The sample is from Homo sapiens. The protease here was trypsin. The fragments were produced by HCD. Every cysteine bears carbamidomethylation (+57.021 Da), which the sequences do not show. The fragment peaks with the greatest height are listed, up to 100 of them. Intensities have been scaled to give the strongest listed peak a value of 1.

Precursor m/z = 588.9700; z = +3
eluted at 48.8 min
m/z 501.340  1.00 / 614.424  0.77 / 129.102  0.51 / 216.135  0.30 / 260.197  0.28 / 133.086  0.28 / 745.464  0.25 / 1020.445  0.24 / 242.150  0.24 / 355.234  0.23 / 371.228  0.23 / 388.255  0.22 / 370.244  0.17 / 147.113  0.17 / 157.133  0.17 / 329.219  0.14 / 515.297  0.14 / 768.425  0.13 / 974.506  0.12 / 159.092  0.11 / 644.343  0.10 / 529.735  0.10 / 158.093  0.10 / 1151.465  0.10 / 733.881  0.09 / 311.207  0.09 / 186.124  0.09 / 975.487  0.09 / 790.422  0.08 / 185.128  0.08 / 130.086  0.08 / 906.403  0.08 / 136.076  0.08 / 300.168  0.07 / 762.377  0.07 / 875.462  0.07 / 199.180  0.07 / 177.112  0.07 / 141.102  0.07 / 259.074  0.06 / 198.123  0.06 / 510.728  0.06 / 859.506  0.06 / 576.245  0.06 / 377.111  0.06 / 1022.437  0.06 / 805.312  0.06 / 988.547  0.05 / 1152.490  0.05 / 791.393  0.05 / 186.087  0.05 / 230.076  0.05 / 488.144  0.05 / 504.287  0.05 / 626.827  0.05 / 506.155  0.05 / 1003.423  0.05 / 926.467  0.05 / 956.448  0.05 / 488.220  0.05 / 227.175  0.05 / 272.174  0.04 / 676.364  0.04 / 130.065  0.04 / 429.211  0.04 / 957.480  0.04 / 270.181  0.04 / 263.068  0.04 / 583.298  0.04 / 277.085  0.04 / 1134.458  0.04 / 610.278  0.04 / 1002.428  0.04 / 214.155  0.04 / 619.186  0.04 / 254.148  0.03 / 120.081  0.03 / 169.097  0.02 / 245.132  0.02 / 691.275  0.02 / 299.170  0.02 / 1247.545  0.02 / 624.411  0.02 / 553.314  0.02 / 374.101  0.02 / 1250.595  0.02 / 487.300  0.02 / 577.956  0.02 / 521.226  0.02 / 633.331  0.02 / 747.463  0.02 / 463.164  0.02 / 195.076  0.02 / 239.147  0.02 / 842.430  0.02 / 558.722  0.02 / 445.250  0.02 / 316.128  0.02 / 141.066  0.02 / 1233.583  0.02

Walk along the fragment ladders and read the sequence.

With a charge of 3+, the precursor at m/z 588.9700 amounts to 1763.888 Da as a neutral molecule.

From a start of water plus a proton (19.018), the y ions read from the C-terminal end:
y1 147.113: +128.095 = K
y2 260.197: +113.084 = L/I
y3 388.255: +128.058 = Q
y4 501.340: +113.085 = L/I
y5 614.424: +113.084 = L/I
y6 745.464: +131.040 = M
y7 859.506: +114.042 = N
From the final y ion to the whole peptide (MH+): 905.39 = an unread stretch

Reading the b ions from the N-terminus, with a proton (1.007) as the start:
b2 216.135: +215.128 = tentatively K + S, order unknown
b3 329.219: +113.084 = L/I
b4 515.297: +186.078 = W
b5 644.343: +129.046 = E
b7 906.403: +262.060 = tentatively D + M(+15.99), order unknown
b8 1020.445: +114.042 = N

From these steps alone: (215.128 Da)LWE(262.060 Da)NMLLQLK. I and L are not distinguished.

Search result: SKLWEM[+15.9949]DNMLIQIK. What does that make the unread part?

215.128: SK, 215.127 by calculation
262.060: M[+15.9949]D, 262.062 by calculation
Whole peptide: calculated 1763.895 Da, measured 1763.888.

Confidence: 0.99
Peak assignments: 147.113 -> y1, 260.197 -> y2, 388.255 -> y3, 501.340 -> y4, 614.424 -> y5, 745.464 -> y6, 859.506 -> y7, 216.135 -> b2, 329.219 -> b3, 515.297 -> b4, 644.343 -> b5, 906.403 -> b7, 1020.445 -> b8, 510.728 -> b8^2, 576.245 -> b9^2, 129.102 -> y1-H2O, 130.086 -> y1-NH3, 370.244 -> y3-H2O, 371.228 -> y3-NH3, 1233.583 -> y10-NH3, 198.123 -> b2-H2O, 311.207 -> b3-H2O, 956.448 -> b8-CH4SO, 1002.428 -> b8-H2O, 1003.423 -> b8-NH3, 1134.458 -> b9-NH3, 1247.545 -> b10-NH3, 487.300 -> a4, 583.298 -> p-NH3^3, 199.180 -> int. LI-CO, 214.155 -> int. IQ-CO, 227.175 -> int. LI, 230.076 -> int. DN, 242.150 -> int. IQ, 245.132 -> int. ML, 259.074 -> int. EM[+15.9949]-H2O, 263.068 -> int. M[+15.9949]D, 272.174 -> int. LW-CO, 277.085 -> int. EM[+15.9949], 300.168 -> int. LW, 316.128 -> int. WE, 355.234 -> int. LIQ, 377.111 -> int. M[+15.9949]DN, 429.211 -> int. LWE, 463.164 -> int. WEM[+15.9949], 506.155 -> int. EM[+15.9949]DN, 159.092 -> immonium W